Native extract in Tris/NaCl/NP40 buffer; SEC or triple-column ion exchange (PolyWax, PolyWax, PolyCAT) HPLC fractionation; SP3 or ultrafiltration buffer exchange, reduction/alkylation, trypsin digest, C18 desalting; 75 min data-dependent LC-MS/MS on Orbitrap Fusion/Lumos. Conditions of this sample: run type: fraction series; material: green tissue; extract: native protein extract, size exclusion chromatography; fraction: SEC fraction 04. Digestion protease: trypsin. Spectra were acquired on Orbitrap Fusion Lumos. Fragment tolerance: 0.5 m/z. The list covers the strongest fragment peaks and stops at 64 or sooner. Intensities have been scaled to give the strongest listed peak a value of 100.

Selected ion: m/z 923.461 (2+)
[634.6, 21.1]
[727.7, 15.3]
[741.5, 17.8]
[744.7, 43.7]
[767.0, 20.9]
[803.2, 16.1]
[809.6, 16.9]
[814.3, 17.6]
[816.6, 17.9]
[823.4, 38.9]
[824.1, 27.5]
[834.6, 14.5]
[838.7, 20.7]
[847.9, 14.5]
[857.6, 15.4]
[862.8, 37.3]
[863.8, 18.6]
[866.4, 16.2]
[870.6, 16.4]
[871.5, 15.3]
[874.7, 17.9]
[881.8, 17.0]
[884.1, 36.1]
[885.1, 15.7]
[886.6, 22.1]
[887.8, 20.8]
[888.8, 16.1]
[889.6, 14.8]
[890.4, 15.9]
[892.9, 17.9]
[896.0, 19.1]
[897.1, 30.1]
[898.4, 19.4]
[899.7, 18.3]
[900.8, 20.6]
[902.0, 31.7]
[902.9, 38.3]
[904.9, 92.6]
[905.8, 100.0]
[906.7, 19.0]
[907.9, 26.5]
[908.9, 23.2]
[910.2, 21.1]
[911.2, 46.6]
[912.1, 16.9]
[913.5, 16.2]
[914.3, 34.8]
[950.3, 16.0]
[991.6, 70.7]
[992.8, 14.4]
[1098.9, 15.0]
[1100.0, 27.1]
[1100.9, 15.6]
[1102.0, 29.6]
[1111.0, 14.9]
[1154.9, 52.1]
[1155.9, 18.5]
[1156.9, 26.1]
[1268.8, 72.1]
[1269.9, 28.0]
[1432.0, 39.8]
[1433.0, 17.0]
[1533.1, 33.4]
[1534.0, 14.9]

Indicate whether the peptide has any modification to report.
Modifications to report: none.

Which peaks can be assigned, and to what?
{"y11": 1268.8, "y9": 991.6, "y10": 1154.9, "y12": 1432.0, "y8": 862.8, "p-H2O++": 914.3, "y13": 1533.1, "y11 iso1": 1269.9, "b9": 1100.0, "y6": 634.6, "b7-NH3": 838.7, "y8 iso1": 863.8, "y10 iso1": 1155.9, "y12 iso1": 1433.0, "b9 iso1": 1100.9, "y13 iso1": 1534.0, "y9 iso1": 992.8}

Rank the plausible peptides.
SLLTYNYEDIDGTITK
Confidence: 99%
Also possible: nothing close

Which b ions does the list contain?
b9.

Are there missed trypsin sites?
Count: 0.

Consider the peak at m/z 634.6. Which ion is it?
m/z 634.6 corresponds to y6, i.e. the last 6 residues (DGTITK), charge 1+.

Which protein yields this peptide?
Enoyl reductase (ER) domain-containing protein (SELMODRAFT_268735, D8SJJ0), residues 114 to 129 (other genes whose proteins hold it: 2).